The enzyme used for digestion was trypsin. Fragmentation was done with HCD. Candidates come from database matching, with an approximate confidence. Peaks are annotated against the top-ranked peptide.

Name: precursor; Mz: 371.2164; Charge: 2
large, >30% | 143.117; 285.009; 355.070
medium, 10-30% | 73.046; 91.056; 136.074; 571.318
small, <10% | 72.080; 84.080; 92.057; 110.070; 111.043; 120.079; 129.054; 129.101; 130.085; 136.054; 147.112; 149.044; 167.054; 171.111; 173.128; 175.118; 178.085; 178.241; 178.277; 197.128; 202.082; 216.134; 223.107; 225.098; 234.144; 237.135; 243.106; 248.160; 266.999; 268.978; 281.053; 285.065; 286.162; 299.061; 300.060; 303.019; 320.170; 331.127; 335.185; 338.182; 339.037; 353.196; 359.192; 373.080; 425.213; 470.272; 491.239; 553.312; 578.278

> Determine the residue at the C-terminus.
That is lysine (K).

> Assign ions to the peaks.
147.112 y1 +K
234.144 y2 +S
470.272 y4 +VH
571.318 y5 +T
286.162 y5²⁺
171.111 b2 +AV
129.101 y1-H2O
130.085 y1-NH3
216.134 y2-H2O
353.196 y3-H2O
553.312 y5-H2O
143.117 a2
320.170 int TVH-H2O
338.182 int TVH
425.213 int TVHS
72.080 imm(V)
84.080 imm(K-NH3)
110.070 imm(H)

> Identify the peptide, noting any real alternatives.
1. AVTVHSK [85%]

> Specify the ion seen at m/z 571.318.
Ion: y5. m/z: 571.318. Corresponds to the last 5 residues (TVHSK), charge 1+.